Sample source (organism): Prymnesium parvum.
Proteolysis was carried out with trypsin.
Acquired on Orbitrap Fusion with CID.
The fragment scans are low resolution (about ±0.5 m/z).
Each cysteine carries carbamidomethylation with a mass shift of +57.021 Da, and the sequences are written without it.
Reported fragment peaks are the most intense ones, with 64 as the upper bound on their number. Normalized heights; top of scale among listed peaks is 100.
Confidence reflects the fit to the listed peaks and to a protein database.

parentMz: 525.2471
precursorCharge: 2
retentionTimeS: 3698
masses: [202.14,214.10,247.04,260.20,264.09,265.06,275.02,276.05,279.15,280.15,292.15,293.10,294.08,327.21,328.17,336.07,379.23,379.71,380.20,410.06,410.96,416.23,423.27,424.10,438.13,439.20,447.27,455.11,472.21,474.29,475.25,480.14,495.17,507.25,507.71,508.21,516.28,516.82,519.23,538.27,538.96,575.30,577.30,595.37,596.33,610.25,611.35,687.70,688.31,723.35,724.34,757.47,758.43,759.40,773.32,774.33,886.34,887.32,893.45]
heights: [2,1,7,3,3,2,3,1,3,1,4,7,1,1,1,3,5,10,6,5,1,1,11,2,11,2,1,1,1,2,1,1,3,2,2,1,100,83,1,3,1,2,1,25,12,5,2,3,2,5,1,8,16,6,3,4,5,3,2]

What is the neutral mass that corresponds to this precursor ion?
A neutral mass of 1048.480 Da follows from (m/z − 1.00728) × 2.

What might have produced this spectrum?
QYYGDYLK, 0.99

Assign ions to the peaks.
516.28 (parent-H2O^2), 595.37 (y5), 758.43 (y6), 596.33 (y5 iso1), 423.27 (y3), 438.13 (b3-NH3), 379.71 (y6^2), 759.40 (y6 iso1), 886.34 (b7-NH3), 610.25 (b5-NH3), 292.15 (b2), 538.27 (y4), 260.20 (y2), 773.32 (b6-NH3), 275.02 (b2-NH3), 495.17 (b4-NH3), 887.32 (b7-NH3 iso1), 264.09 (a2), 611.35 (b5-NH3 iso1), 439.20 (b3-NH3 iso1), 424.10 (y3 iso1)

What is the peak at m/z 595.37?
The signal at m/z 595.37 is annotated y5: the last 5 residues (GDYLK), charge 1+.